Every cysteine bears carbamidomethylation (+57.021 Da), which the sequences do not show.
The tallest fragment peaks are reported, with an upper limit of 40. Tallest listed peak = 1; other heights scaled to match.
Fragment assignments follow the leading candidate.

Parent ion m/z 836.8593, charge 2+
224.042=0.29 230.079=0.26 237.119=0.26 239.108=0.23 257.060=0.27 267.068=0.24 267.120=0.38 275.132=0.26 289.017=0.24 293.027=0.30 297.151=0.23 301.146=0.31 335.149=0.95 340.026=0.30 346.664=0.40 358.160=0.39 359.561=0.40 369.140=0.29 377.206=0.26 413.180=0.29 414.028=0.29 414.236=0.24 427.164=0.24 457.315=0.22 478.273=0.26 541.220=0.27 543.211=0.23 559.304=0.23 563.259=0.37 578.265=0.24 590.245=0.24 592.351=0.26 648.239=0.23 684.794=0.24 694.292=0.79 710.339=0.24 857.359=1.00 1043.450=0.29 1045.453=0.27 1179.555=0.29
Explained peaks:
| m/z | ion |
|---|---|
| 335.15 | y2 +CR |
| 563.26 | y4 +ID |
| 694.29 | y5 +M |
| 857.36 | y6 +Y |
| 1043.45 | y7 +W |
| 541.22 | b5-H2O |
Ranked matches: {"DLNSEAWYMIDCR": 0.90}
Monoisotopic mass: 1671.7021 Da; Error: +1.1 ppm; Intensity explained: 28%; Cleavages seen: 5 of 12; Source protein: ATPase synthesis protein 25, mitochondrial (ATP25, Q03153); Location: 211-223; Taxon: Saccharomyces cerevisiae; Precursor neutral mass: 1671.704 Da

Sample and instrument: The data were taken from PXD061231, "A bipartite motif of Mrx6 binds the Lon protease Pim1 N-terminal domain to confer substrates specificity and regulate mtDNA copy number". The sample was prepared from Saccharomyces cerevisiae. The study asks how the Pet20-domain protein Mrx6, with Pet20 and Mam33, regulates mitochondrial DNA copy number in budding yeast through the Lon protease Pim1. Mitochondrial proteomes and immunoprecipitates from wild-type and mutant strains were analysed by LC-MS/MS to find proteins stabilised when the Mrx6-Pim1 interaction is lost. Sample details: material: mitochondria. Cleaved with trypsin. Recorded on impact II. Where isotope peaks gave a fragment's charge, it was converted to its singly charged m/z.